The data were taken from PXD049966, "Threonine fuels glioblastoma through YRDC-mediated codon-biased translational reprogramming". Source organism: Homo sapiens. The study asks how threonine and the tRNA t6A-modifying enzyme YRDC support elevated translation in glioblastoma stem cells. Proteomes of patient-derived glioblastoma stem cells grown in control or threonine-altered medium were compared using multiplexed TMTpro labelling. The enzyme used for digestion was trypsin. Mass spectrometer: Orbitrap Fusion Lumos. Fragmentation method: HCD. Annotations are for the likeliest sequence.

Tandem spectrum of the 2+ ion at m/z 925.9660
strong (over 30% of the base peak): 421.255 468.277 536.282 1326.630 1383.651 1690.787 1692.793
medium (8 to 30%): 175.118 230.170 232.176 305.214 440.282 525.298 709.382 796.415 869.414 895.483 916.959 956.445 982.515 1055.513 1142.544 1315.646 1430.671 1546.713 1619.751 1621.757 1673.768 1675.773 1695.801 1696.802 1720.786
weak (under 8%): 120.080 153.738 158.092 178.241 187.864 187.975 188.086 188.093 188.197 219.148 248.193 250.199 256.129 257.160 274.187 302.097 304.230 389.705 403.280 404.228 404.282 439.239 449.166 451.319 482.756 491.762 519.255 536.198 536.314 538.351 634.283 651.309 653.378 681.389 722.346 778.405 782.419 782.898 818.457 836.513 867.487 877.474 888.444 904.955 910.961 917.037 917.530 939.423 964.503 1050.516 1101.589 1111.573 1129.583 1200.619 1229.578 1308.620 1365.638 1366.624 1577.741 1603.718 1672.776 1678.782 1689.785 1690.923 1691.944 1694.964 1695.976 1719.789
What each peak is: y1 at 175.118, y2 at 274.187, y3 at 421.255, y4 at 536.282, y5 at 651.309, y6 at 722.346, y7 at 869.414, y8 at 956.445, y9 at 1055.513, y10 at 1142.544, y11 at 1229.578, y12 at 1326.630, y13 at 1383.651, b1 at 468.277, b2 at 525.298, b4 at 709.382, b5 at 796.415, b6 at 895.483, b7 at 982.515, b8 at 1129.583, b9 at 1200.619, b10 at 1315.646, b11 at 1430.671, b12 at 1577.741, y1-NH3 at 158.092, y2-NH3 at 257.160, y3-NH3 at 404.228, y4-NH3 at 519.255, y5-NH3 at 634.283, y8-NH3 at 939.423, y12-H2O at 1308.620, y13-H2O at 1365.638, y13-NH3 at 1366.624, b5-H2O at 778.405, b6-H2O at 877.474, b7-H2O at 964.503, b8-H2O at 1111.573, a1 at 440.282, a4 at 681.389, a6 at 867.487, a8 at 1101.589, parent-H2O^2 at 916.959, internal ADD at 302.097, internal FADD at 449.166, imm F at 120.080, cleaved tag at 305.214
Putative IDs:
* [TMTpro]-YGPSSVSFADDFVR	0.99
Molecular formula: C78[13C]7H124N18[15N]2O26; Precursor error: +0.2 ppm; Cleavages seen: 13 of 13; Source protein: Serpin H1 (SERPINH1, P50454); Protein positions: 135-148; Precursor neutral mass: 1849.917 Da; Stretches of unproven order: none